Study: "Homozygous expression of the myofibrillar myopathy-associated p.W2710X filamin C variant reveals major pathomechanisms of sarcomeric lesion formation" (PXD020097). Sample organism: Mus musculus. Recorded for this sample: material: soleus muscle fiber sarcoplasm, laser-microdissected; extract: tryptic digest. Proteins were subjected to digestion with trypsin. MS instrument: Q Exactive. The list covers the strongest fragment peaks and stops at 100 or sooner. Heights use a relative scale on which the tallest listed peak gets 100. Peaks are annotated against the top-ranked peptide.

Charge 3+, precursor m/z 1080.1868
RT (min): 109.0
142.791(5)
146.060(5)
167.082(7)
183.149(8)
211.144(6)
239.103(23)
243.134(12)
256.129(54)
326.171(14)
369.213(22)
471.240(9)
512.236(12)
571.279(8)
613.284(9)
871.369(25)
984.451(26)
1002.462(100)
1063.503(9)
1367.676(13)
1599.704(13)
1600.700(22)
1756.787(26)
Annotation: 1002.462 y9, 256.129 b2 +(cam)-TP, 369.213 b3 +I, 984.451 b17++, 243.134 y2-H2O, 183.149 internal-PI-CO, 211.144 internal-PI, 326.171 internal-PLD, 512.236 internal-PLDGE, 613.284 internal-PLDGET
Best match: (cam)-TPIPWLSSGEHVDYNVDVGIPLDGETEEL 0.30
Observed mass: 3237.539 Da